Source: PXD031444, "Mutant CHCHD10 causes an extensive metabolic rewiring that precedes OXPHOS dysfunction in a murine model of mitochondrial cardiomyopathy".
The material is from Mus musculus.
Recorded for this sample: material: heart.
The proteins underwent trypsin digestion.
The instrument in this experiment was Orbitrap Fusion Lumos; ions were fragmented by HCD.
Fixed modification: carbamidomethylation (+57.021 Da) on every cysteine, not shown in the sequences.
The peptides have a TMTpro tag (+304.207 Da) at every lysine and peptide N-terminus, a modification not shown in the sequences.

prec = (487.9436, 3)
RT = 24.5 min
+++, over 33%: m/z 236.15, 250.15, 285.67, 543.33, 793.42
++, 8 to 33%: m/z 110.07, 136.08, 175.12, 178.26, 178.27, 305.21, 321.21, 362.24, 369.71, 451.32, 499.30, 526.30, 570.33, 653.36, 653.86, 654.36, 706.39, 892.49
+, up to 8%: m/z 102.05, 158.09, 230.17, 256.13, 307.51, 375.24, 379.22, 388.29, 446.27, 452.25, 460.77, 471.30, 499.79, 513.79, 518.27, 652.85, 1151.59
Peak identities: 175.12 is y1, 375.24 is y3, 446.27 is y4, 543.33 is y5, 706.39 is y6, 793.42 is y7, 892.49 is y8, 362.24 is b1, 499.30 is b2, 250.15 is b2^2, 570.33 is b3, 285.67 is b3^2, 158.09 is y1-17, 526.30 is y5-17, 369.71 is b5-18^2, 471.30 is a2, 256.13 is internal-PAS, 110.07 is immonium H, 136.08 is immonium Y, 305.21 is intact tag
Top hit: GHAVSYPASIR [99%]
Modifications: only the fixed ones | Formula: C59[13C]7H105N17[15N]2O18 | Calculated mass: 1460.8061 Da | Bond coverage: 9 of 10 | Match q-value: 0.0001